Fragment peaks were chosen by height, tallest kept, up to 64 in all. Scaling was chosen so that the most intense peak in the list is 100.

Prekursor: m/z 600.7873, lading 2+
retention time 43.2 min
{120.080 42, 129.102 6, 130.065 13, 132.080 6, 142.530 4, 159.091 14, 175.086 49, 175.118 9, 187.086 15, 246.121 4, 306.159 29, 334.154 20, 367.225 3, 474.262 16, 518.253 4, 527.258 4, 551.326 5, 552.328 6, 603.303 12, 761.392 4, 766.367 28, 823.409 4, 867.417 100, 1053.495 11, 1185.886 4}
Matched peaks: {"y1": 175.118, "y4": 474.262, "y5": 603.303, "y6": 766.367, "y7": 867.417, "y8": 1053.495, "y8^2": 527.258, "b2": 334.154, "y8-H2O^2": 518.253, "a2": 306.159, "imm(F)": 120.080, "imm(W)": 159.091}
Putative peptide: FWTYEGLER
Conf.: almost certain, 99%
Also possible: nothing close
Formula: C57H77N13O16
Calculated monoisotopic mass: 1199.5611 Da
Precursor mass error: -0.9 ppm
Cleavages seen: 6 of 8
Protein match: MOG interacting and ectopic P-granules protein 1 (mep-1, Q21502)
Species: Caenorhabditis elegans
Neutral mass: 1199.560 Da

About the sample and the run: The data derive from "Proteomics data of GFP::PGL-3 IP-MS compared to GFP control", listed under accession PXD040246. The sample was sourced from Caenorhabditis elegans. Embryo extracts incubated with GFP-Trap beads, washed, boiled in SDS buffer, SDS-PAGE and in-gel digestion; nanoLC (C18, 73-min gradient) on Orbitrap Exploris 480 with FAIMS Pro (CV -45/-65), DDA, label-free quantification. Sample conditions: material: embryos; treatment: heat stress (26 °C); extract: GFP-Trap immunoprecipitation. Cleaved with trypsin. Instrument used: Orbitrap Exploris 480. Fragmentation used: HCD.